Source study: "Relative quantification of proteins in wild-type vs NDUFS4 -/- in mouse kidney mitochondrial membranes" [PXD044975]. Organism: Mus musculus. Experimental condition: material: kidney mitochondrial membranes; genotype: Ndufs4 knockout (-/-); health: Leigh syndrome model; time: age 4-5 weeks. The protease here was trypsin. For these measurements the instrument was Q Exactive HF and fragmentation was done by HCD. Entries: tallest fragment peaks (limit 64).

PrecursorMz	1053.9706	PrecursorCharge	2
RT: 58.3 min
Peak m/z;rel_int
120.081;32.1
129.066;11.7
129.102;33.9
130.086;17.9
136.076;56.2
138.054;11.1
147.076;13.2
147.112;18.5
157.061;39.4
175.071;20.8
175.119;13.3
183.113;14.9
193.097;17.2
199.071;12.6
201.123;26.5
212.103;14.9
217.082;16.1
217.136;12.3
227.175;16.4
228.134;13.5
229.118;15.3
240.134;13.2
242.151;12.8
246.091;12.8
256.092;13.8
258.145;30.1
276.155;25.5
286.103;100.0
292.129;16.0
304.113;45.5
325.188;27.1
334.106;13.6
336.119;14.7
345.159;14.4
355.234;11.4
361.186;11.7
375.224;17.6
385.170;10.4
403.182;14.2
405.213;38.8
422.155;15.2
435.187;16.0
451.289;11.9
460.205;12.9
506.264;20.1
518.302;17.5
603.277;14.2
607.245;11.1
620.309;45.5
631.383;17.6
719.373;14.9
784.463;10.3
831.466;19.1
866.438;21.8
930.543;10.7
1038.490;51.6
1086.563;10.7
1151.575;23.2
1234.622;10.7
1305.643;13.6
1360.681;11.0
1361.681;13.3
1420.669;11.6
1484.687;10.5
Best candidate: SSEVGYDAM[Oxidation]LGDFVNMVEK (near certain, 99%)
Intensity explained: 68% | Bond coverage: 14 of 18 | Protein's organism: Mus musculus | Specificity: one end was not made by the enzyme
Ion assignments: 120.081 = imm. F | 129.102 = y1-H2O | 130.086 = y1-NH3 | 136.076 = imm. Y | 147.076 = a2 | 147.112 = y1 | 157.061 = b2-H2O | 175.071 = b2 | 199.071 = internal SE-H2O | 201.123 = internal EV-CO | 217.082 = internal SE | 229.118 = internal EV | 246.091 = internal NM | 258.145 = y2-H2O | 276.155 = y2 | 286.103 = b3-H2O | 304.113 = b3 | 334.106 = internal DAM[Oxidation] | 336.119 = internal GYD | 345.159 = internal VNM | 361.186 = internal FVN | 375.224 = y3 | 385.170 = b4-H2O | 403.182 = b4 | 435.187 = internal VGYD | 460.205 = b5 | 506.264 = y4 | 603.277 = y5-NH3 | 620.309 = y5 | 719.373 = y6 | 866.438 = y7 | 1038.490 = y9 | 1151.575 = y10 | 1234.622 = y11-CH4SO | 1305.643 = y12-CH4SO | 1420.669 = y13-CH4SO | 1484.687 = y13